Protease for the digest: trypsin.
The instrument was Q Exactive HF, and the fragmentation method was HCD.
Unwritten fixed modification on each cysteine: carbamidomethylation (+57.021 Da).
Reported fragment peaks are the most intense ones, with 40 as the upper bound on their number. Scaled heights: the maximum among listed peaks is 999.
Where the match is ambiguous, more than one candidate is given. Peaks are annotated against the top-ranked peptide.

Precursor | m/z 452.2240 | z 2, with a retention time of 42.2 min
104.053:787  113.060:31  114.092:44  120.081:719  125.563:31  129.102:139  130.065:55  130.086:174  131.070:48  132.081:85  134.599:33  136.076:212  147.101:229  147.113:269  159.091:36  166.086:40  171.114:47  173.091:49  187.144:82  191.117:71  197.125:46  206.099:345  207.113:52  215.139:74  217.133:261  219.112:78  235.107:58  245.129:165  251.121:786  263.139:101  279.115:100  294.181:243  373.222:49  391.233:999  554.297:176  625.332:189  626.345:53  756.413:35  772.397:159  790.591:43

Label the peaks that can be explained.
104.053 imm M; 120.081 imm F; 129.102 y1-18; 130.086 y1-17; 136.076 imm Y; 147.113 y1; 191.117 internal FA-28; 207.113 internal AY-28; 217.133 internal PF-28; 219.112 internal FA; 235.107 internal AY; 245.129 internal PF; 251.121 a2; 279.115 b2; 294.181 y2; 373.222 y3-18; 391.233 y3; 554.297 y4; 625.332 y5; 772.397 y6

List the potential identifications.
#1 MFAYPFK [almost certain]

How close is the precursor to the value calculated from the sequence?
That is an error of -2.9 ppm, since the calculated m/z is 452.2253.

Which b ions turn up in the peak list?
b2.